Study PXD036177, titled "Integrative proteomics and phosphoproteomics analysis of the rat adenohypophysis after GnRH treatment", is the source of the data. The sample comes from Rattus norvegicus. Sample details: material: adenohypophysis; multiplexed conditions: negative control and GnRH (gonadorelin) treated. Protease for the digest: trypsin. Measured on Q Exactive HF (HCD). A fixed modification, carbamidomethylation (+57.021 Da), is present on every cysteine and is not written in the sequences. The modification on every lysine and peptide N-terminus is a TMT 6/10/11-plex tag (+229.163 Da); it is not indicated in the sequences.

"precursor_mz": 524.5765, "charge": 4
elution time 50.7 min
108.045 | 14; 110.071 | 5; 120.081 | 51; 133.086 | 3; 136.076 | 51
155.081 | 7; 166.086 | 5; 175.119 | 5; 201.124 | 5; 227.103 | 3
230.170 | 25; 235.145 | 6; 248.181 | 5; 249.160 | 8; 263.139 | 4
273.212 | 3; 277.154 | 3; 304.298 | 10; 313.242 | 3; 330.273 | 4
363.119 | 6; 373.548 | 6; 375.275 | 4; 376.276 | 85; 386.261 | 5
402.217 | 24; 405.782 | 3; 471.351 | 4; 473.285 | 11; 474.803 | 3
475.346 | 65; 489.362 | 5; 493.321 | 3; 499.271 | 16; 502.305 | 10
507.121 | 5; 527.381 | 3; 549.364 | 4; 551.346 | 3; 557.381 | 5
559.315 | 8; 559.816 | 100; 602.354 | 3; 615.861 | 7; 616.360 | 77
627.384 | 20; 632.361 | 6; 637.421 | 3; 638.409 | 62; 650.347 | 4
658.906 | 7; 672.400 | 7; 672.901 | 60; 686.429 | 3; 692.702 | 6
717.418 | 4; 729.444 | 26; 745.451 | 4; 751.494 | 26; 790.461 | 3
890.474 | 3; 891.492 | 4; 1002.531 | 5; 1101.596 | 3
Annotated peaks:
120.081	imm. F
136.076	imm. Y
230.170	cleaved tag
235.145	YV-CO internal
249.160	LY-CO internal
263.139	YV internal
277.154	LY internal
376.276	y1
402.217	b2
475.346	y2
499.271	b3
502.305	b5^2
559.816	b6^2
616.360	b7^2
638.409	y3
672.901	b8^2
717.418	DPFK internal
729.444	b9^2
751.494	y4
1101.596	b6-NH3
First choice: GDPFKDIILYVK
P(correct): 99%
Mods: only the fixed ones | Formula: C92[13C]12H166N17[15N]3O24 | Precursor error: +3.4 ppm | Intensity explained: 75% | Bonds covered: 9 of 11 | Protein match: eIF5-mimic protein 2 (Bzw1, Q6P7P5) | Organism: Rattus norvegicus